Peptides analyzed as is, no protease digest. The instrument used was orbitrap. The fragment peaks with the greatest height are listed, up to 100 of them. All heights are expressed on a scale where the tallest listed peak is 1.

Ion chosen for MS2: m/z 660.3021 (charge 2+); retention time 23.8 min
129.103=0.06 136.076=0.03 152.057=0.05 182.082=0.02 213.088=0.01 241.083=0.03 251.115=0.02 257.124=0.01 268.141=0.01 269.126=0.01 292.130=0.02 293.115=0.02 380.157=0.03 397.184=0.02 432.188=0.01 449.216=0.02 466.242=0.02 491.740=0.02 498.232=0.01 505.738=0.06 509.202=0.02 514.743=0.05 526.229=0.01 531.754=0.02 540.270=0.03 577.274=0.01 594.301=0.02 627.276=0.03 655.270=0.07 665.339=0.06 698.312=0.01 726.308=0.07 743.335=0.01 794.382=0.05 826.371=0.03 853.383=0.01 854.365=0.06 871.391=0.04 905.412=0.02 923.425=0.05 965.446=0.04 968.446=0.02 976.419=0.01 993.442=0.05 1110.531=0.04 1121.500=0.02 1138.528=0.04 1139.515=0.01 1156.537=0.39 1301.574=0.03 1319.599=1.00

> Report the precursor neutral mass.
The expression (m/z − 1.00728) × 2 evaluates to 1318.590 Da.

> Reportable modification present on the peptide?
Yes, the peptide has cyclisation to pyroglutamate on the N-terminus.

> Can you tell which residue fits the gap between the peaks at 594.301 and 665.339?
The gap comes to 71.038. The residue that fits is alanine (A), residue mass 71.037.

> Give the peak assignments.
182.08 → y1 +Y
466.24 → y3 +RQ
594.30 → y4 +Q
665.34 → y5 +A
794.38 → y6 +E
923.43 → y7 +E
540.27 → y8^2 +R
241.08 → b2 +[Gln->pyro-Glu]-QE
397.18 → b3 +R
526.23 → b4 +E
655.27 → b5 +E
726.31 → b6 +A
854.37 → b7 +Q
505.74 → b8^2 +R
1138.53 → b9 +Q
292.13 → y2-H2O
293.12 → y2-NH3
449.22 → y3-NH3
577.27 → y4-NH3
905.41 → y7-H2O
531.75 → y8-NH3^2
380.16 → b3-NH3
509.20 → b4-NH3
993.44 → b8-NH3
1121.50 → b9-NH3
213.09 → a2
498.23 → a4
627.28 → a5
698.31 → a6
826.37 → a7
1110.53 → a9
1319.60 → prec
136.08 → imm(Y)

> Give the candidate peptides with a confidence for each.
[Gln->pyro-Glu]-QEREEAQRQY
How sure: 0.99